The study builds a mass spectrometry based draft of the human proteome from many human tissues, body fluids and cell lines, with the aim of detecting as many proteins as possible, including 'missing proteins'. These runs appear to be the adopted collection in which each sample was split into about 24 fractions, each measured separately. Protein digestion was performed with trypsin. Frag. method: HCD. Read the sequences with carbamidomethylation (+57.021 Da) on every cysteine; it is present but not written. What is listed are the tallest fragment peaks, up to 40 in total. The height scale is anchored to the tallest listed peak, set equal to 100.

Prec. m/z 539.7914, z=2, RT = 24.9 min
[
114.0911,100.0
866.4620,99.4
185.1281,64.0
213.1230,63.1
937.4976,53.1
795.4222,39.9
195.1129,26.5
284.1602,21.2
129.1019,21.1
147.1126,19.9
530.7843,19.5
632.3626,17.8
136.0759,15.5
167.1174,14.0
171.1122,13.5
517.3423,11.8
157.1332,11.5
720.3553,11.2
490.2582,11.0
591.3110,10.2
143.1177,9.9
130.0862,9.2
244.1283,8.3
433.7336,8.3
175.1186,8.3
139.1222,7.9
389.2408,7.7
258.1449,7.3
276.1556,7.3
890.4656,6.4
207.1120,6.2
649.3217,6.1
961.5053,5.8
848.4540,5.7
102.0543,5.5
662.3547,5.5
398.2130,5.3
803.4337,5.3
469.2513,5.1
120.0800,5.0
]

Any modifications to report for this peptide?
Yes, this peptide carries acetylation on the N-terminus.

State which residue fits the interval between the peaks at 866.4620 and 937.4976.
Between the peaks lies a gap of 71.0356, matching alanine (A), for which the residue mass is 71.0371.

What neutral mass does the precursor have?
Mass (neutral) 1077.568 Da, computed as (m/z − 1.00728) × 2.

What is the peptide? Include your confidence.
* (+42.01)-VAAYDKLEK, 0.99

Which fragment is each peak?
114.09: a1+
866.46: y7+
185.13: a2+
213.12: b2+
937.50: y8+
795.42: y6+
195.11: b2-H2O+
284.16: b3+
129.10: y1-H2O+
147.11: y1+
530.78: precursor-H2O++
632.36: y5+
136.08: immonium Y
130.09: y1-NH3+
244.13: int. DK
433.73: y7++
389.24: y3+
258.14: y2-H2O+
276.16: y2+
848.45: y7-H2O+
102.05: immonium E
398.21: y6++
803.43: b7+
469.25: y8++

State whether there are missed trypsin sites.
Number missed: 1, directly after K6.

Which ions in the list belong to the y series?
y1, y2, y3, y5, y6, y7 and y8.